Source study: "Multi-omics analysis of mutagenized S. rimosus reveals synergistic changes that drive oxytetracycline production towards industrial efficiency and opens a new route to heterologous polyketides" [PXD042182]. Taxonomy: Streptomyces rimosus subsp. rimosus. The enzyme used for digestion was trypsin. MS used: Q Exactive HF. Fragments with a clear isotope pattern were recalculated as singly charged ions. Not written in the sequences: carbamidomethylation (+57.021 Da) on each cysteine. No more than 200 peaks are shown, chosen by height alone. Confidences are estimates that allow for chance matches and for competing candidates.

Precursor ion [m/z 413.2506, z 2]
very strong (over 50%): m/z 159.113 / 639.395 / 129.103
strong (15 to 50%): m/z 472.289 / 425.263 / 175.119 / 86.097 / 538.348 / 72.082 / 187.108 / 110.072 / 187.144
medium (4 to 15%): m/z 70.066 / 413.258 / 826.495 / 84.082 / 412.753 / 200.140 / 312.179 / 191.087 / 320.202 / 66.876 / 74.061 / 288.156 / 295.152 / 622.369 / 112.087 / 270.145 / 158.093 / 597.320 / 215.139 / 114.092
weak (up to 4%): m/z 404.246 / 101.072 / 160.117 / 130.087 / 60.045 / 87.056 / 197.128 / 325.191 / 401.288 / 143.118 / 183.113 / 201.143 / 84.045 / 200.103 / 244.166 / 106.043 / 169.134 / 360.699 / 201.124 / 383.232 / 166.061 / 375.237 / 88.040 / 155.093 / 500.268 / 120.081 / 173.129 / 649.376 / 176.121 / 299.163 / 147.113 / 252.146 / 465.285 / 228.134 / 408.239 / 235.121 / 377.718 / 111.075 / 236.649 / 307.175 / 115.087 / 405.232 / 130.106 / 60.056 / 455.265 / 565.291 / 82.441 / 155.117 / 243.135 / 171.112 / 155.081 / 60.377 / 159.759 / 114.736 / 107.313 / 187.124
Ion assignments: 60.045 = a1+, 72.082 = immonium V, 74.061 = immonium T, 86.097 = immonium L/I, 110.072 = immonium H, 111.075 = immonium H isotope, 112.087 = immonium R-NH3, 158.093 = y1-NH3+, 159.113 = a2+, 160.117 = a2+ isotope, 173.129 = internal VT-CO, 175.119 = y1+, 176.121 = y1+ isotope, 183.113 = internal VT-H2O, 187.108 = b2+, 187.144 = internal TI-CO, 197.128 = internal TI-H2O, 201.124 = internal VT, 215.139 = internal TI, 270.145 = b3-H2O+, 288.156 = b3+, 295.152 = y2-NH3+, 312.179 = y2+, 320.202 = y5++, 383.232 = b4-H2O+, 404.246 = precursor-H2O++, 408.239 = y3-NH3+, 425.263 = y3+, 465.285 = internal TIIH, 538.348 = y4+, 622.369 = y5-NH3+, 639.395 = y5+
Best match: SVTIIHR (0.98)
Mass error: -0.2 ppm | Matched intensity: 62% | Bonds covered: 5 of 6 | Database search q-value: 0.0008 | Protein's organism: Streptomyces rimosus | Order taken from the database: S1-V2